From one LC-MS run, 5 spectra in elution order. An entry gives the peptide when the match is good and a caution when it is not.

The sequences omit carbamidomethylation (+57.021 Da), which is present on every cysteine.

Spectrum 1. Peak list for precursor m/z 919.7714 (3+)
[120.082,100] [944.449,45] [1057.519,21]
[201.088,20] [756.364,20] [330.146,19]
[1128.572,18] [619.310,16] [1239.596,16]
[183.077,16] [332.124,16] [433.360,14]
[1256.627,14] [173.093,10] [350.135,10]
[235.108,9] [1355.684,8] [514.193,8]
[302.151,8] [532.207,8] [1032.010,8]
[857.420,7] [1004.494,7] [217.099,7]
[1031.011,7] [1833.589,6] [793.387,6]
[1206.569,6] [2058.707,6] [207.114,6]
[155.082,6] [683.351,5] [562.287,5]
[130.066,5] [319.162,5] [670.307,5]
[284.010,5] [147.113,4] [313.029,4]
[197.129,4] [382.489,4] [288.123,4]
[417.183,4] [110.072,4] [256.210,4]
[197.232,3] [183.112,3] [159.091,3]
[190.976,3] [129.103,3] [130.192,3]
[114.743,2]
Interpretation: EAFSN[Deamidated]FSSSTLTEVQAISTHGGSVGDK
Estimated probability: 0.98
Peaks accounted for: {"147.113": "y1", "319.162": "y3", "562.287": "y6", "619.310": "y7", "756.364": "y8", "857.420": "y9", "944.449": "y10", "1057.519": "y11", "1128.572": "y12", "1256.627": "y13", "1355.684": "y14", "793.387": "y16(2+)", "1031.011": "y21(2+)", "201.088": "b2", "129.103": "y1-H2O", "1239.596": "y13-NH3", "183.077": "b2-H2O", "330.146": "b3-H2O", "417.183": "b4-H2O", "532.207": "b5-H2O", "173.093": "a2", "207.114": "int FS-CO", "217.099": "int FS-H2O", "235.108": "int FS", "332.124": "int FSN[Deamidated]-H2O", "350.135": "int FSN[Deamidated]", "110.072": "imm H", "120.082": "imm F"}

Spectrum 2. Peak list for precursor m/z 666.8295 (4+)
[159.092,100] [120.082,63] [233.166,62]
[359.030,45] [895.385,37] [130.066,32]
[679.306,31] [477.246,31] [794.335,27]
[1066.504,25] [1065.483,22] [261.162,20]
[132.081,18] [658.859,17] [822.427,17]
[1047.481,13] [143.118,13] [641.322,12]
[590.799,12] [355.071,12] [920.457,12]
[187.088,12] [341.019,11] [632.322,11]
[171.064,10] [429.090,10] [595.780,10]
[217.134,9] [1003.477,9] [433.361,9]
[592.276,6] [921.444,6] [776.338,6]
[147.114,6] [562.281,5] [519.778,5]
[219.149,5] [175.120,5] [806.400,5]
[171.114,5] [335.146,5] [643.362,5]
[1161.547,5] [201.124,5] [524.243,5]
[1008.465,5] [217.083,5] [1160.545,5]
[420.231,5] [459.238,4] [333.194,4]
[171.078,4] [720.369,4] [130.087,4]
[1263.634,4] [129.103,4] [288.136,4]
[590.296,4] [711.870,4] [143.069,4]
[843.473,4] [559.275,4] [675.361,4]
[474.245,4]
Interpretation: FIVQHTNPFNTWIGLTDSDGSWK selected as M+1
Estimated probability: 0.75
Other contenders: FIVQHTNPFN[Deamidated]TWIGLTDSDGSWK, 0.10
Peaks accounted for for the first candidate: {"147.114": "y1", "333.194": "y2", "420.231": "y3", "477.246": "y4", "592.276": "y5", "679.306": "y6", "794.335": "y7", "895.385": "y8", "1008.465": "y9", "1065.483": "y10", "261.162": "b2", "129.103": "y1-H2O", "130.087": "y1-NH3", "459.238": "y4-H2O", "776.338": "y7-H2O", "1047.481": "y10-H2O", "524.243": "y10-H2O(2+)", "1161.547": "y11-NH3", "822.427": "b7-H2O", "920.457": "b8-NH3", "590.799": "b10-H2O(2+)", "641.322": "b11-H2O(2+)", "233.166": "a2", "143.118": "int IG-CO", "171.114": "int IG", "217.083": "int TD", "288.136": "int TW", "120.082": "imm F", "159.092": "imm W"}

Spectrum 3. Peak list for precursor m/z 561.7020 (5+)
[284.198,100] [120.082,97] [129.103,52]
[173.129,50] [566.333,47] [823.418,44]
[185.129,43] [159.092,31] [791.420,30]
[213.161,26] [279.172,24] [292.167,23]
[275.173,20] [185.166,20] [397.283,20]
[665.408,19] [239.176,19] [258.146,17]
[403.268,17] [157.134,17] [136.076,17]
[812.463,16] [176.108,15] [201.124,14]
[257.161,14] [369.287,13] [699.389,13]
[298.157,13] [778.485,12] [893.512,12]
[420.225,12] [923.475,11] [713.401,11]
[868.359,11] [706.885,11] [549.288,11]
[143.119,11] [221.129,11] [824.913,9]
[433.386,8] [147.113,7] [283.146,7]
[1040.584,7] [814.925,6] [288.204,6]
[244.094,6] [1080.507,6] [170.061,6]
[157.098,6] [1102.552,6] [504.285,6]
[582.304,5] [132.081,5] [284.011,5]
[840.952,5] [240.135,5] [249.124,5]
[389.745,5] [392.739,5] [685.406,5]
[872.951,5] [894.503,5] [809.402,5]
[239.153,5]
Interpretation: VGLWKDIFTVSM[Oxidation]NEKFDLVYKQK
Estimated probability: 0.99
Peaks accounted for: {"147.113": "y1", "275.173": "y2", "403.268": "y3", "566.333": "y4", "665.408": "y5", "778.485": "y6", "389.745": "y6(2+)", "893.512": "y7", "1040.584": "y8", "823.418": "y13(2+)", "549.288": "y13(3+)", "872.951": "y14(2+)", "582.304": "y14(3+)", "923.475": "y15(2+)", "157.098": "b2", "699.389": "b6", "812.463": "b7", "257.161": "y2-H2O", "258.146": "y2-NH3", "791.420": "y13-CH4SO(2+)", "840.952": "y14-CH4SO(2+)", "1102.552": "y18-NH3(2+)", "129.103": "a2", "173.129": "int TV-CO", "185.166": "int LV-CO", "201.124": "int TV", "213.161": "int LV", "221.129": "int FT-CO", "244.094": "int NE", "249.124": "int FT", "292.167": "int YK", "420.225": "int YKQ", "504.285": "int KDIF", "120.082": "imm F", "136.076": "imm Y", "159.092": "imm W"}

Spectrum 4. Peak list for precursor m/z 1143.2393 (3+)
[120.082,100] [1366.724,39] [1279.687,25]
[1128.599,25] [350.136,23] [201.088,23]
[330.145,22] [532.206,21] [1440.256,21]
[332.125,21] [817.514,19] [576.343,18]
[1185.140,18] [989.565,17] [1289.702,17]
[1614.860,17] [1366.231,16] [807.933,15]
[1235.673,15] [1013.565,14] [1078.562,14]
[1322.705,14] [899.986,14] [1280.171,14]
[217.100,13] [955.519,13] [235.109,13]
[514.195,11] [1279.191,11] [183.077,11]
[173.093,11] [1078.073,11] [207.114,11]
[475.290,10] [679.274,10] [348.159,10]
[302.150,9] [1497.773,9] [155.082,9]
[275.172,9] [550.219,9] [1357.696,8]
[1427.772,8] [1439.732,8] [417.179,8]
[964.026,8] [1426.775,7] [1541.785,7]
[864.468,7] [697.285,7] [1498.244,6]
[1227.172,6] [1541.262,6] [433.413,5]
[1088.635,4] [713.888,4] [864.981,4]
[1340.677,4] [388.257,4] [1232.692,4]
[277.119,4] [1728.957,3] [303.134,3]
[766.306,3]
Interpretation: EAFSN[Deamidated]FSSSTLTEVQAISTHGGSVGDKITSLGAK
Estimated probability: 0.99
Peaks accounted for: {"275.172": "y3", "388.257": "y4", "475.290": "y5", "576.343": "y6", "817.514": "y8", "989.565": "y10", "1088.635": "y11", "1232.692": "y13", "1289.702": "y14", "1426.775": "y15", "713.888": "y15(2+)", "1614.860": "y17", "807.933": "y17(2+)", "864.468": "y18(2+)", "899.986": "y19(2+)", "964.026": "y20(2+)", "1013.565": "y21(2+)", "1078.073": "y22(2+)", "1128.599": "y23(2+)", "1185.140": "y24(2+)", "1235.673": "y25(2+)", "1279.191": "y26(2+)", "1322.705": "y27(2+)", "1366.231": "y28(2+)", "1439.732": "y29(2+)", "201.088": "b2", "348.159": "b3", "550.219": "b5", "697.285": "b6", "955.519": "y20-NH3(2+)", "1227.172": "y25-NH3(2+)", "1357.696": "y28-NH3(2+)", "183.077": "b2-H2O", "330.145": "b3-H2O", "417.179": "b4-H2O", "532.206": "b5-H2O", "679.274": "b6-H2O", "766.306": "b7-H2O", "173.093": "a2", "207.114": "int FS-CO", "217.100": "int FS-H2O", "235.109": "int FS", "332.125": "int FSN[Deamidated]-H2O", "350.136": "int FSN[Deamidated]", "120.082": "imm F", "1279.687": "y26(2+) 13C", "1366.724": "y28(2+) 13C", "1427.772": "y15 13C"}

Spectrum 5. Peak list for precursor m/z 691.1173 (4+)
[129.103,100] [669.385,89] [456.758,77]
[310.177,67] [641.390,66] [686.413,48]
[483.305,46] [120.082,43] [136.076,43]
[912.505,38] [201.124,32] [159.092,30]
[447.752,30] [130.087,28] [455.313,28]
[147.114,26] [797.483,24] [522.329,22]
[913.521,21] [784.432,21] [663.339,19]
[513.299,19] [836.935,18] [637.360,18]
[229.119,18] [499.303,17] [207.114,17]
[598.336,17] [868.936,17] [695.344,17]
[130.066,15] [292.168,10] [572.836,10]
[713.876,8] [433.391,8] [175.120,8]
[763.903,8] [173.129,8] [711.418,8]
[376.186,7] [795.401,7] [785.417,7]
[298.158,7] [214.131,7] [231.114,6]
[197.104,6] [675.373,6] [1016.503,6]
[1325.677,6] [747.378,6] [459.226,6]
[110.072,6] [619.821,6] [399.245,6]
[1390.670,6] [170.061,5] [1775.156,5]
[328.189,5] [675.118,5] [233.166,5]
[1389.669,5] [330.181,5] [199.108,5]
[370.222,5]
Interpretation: GRVGLWKDIFTVSM[Oxidation]NEKFDLVYK
Estimated probability: 0.99
Peaks accounted for: {"147.114": "y1", "310.177": "y2", "522.329": "y4", "637.360": "y5", "784.432": "y6", "1389.669": "y11", "695.344": "y11(2+)", "795.401": "y13(2+)", "868.936": "y14(2+)", "214.131": "b2", "370.222": "b4", "483.305": "b5", "669.385": "b6", "797.483": "b7", "399.245": "b7(2+)", "912.505": "b8", "456.758": "b8(2+)", "513.299": "b9(2+)", "747.378": "b19(3+)", "129.103": "y1-H2O", "130.087": "y1-NH3", "292.168": "y2-H2O", "1325.677": "y11-CH4SO", "663.339": "y11-CH4SO(2+)", "836.935": "y14-CH4SO(2+)", "197.104": "b2-NH3", "447.752": "b8-H2O(2+)", "455.313": "a5", "641.390": "a6", "675.118": "precursor-CH4SO(4+)", "173.129": "int TV-CO", "201.124": "int TV", "229.119": "int DI", "328.189": "int DLV", "376.186": "int DIF", "120.082": "imm F", "136.076": "imm Y", "159.092": "imm W", "675.373": "precursor-CH4SO(4+) 13C", "1390.670": "y11 13C"}

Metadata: The sample was sourced from Homo sapiens. Enzyme used for proteolysis: trypsin. How were the ions fragmented? By HCD.